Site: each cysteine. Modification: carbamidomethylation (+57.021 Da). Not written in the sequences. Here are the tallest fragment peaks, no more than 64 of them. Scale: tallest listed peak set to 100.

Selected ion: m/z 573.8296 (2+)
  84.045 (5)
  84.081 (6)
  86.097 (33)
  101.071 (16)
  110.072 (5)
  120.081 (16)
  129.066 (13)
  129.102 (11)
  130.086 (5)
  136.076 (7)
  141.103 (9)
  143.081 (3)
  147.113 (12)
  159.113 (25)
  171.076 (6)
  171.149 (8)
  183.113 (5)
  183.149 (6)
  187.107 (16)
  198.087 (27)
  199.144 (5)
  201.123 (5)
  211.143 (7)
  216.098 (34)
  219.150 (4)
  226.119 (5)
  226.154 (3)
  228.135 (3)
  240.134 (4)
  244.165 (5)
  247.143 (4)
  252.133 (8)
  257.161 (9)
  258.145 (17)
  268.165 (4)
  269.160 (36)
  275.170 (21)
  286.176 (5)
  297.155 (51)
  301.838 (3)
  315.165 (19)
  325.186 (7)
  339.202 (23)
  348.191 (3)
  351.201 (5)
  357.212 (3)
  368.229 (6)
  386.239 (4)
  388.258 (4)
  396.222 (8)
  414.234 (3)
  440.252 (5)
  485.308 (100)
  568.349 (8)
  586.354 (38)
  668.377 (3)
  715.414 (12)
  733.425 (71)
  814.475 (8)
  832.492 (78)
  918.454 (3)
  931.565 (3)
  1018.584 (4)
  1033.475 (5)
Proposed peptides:
1) GASVVFTPIQK (99%)
Modified residues: none; Chemical formula: C53H87N13O15; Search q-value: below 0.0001; Protein: ATP-dependent 6-phosphofructokinase (SMACR_01314, A0A8S8ZWE2); Residues: 777-787; Protein's organism: Sordaria macrospora; Measured neutral mass: 1145.645 Da; Order not fixed by the main ion series: G1-A2
Explained peaks: 147.113 (y1), 275.170 (y2), 388.258 (y3), 485.308 (y4), 586.354 (y5), 733.425 (y6), 832.492 (y7), 931.565 (y8), 1018.584 (y9), 129.066 (b2), 216.098 (b3), 315.165 (b4), 414.234 (b5), 129.102 (y1-H2O), 130.086 (y1-NH3), 257.161 (y2-H2O), 258.145 (y2-NH3), 568.349 (y5-H2O), 715.414 (y6-H2O), 814.475 (y7-H2O), 198.087 (b3-H2O), 297.155 (b4-H2O), 396.222 (b5-H2O), 101.071 (a2), 386.239 (a5), 159.113 (int SV-CO), 171.149 (int VV-CO), 183.149 (int PI-CO), 187.107 (int SV), 199.144 (int VV), 211.143 (int PI), 219.150 (int VF-CO), 247.143 (int VF), 268.165 (int SVV-H2O), 286.176 (int SVV), 339.202 (int PIQ), 348.191 (int VFT), 357.212 (int ASVV), 440.252 (int TPIQ), 84.045 (imm. Q-NH3), 84.081 (imm. K-NH3), 86.097 (imm. L/I), 120.081 (imm. F)

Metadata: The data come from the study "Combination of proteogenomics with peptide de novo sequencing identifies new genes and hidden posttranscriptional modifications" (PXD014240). Organism: Sordaria macrospora. The sample: strain: R19027 (wild type); genotype: wild type; genome: PRJNA391581; material: mycelium; time: 7 days; medium: BMM liquid medium; method: trypsin digestion, pH 8. The proteins were cleaved with trypsin.